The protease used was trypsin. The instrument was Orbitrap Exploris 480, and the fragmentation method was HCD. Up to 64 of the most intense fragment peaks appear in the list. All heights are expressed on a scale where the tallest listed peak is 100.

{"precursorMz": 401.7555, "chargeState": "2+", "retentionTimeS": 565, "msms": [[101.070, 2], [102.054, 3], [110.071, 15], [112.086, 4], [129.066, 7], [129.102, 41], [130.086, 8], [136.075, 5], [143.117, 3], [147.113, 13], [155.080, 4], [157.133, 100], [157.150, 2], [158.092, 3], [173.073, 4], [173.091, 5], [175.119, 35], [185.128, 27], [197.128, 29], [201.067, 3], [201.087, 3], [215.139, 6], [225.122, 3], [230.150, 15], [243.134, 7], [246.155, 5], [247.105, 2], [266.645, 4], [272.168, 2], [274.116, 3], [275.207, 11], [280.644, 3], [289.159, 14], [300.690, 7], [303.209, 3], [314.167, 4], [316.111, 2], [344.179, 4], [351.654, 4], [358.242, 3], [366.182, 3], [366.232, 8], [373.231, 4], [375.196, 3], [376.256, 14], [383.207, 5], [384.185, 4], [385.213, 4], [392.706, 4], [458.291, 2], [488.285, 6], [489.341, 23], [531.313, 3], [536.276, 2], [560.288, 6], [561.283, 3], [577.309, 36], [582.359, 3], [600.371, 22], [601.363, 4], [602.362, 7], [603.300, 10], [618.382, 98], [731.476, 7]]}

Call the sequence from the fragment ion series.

Precursor (2+) at m/z 401.7555: neutral mass 801.496 Da.

y ladder from the C-terminus, baseline water + proton = 19.018:
y1 147.113: +128.095 = K
y2 275.207: +128.094 = K
y3 376.256: +101.049 = T
y4 489.341: +113.085 = L/I
y5 618.382: +129.041 = E
From the end of the y ladder to the whole peptide (MH+): 184.12 = a gap that may be A + L/I (this step gives no order)

b series, read from the N-terminus, beginning at a proton (1.007):
b2 185.128: +184.121 = a gap that may be A + L/I (this step gives no order)
b3 314.167: +129.039 = E

These steps get as far as [184.121]ELTKK, leaving the gaps open. L = Leu or Ile.

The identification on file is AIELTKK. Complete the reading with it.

Gap 184.121 -> AI (184.121)
The peptide's calculated mass is 801.496 Da.

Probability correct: 0.99
Assigned peaks: 102.054 E immonium; 129.102 y1-H2O; 130.086 y1-NH3; 147.113 y1; 157.133 a2; 185.128 b2; 197.128 int(LT-H2O); 215.139 int(LT); 225.122 int(IE-H2O); 230.150 int(TK); 243.134 int(IE); 275.207 y2; 300.690 y5-H2O²⁺; 314.167 b3; 344.179 int(ELT); 358.242 y3-H2O; 376.256 y3; 489.341 y4; 600.371 y5-H2O; 618.382 y5